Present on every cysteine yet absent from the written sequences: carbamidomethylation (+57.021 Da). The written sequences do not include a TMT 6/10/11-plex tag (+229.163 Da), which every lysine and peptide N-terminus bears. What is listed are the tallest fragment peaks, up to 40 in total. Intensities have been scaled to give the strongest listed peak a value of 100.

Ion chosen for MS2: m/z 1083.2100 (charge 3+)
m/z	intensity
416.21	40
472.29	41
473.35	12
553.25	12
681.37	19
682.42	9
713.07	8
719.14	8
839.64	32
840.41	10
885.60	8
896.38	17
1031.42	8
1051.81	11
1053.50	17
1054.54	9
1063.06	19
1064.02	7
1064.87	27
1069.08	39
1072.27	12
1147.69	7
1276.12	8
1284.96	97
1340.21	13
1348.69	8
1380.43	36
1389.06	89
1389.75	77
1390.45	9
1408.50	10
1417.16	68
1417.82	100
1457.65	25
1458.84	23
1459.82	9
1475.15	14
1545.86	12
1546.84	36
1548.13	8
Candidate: ADHQPLTEASYVNLPTIALCNTDSPLR with a sodium ion in place of a proton (+21.982 Da); the site is not settled (0.40)
Measured neutral mass: 3246.608 Da
Peak annotations:
  472.29 y4
  1457.65 y13
  1053.50 y19++
  1417.16 y25++
  416.21 b2 +AD
  553.25 b3 +H
  681.37 b4 +Q
  839.64 b13++
  896.38 b14++ +L
  1051.81 b17++ +PTI
  1389.06 b23++
  473.35 y4 isotope
  682.42 b4 isotope
  1458.84 y13 isotope

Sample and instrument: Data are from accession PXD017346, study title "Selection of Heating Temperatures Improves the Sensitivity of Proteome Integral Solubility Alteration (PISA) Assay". Sample: Homo sapiens. Protease for the digest: trypsin. Fragmentation: CID; instrument: Orbitrap Fusion. Fragment masses are of low resolution, good to about 0.5 m/z.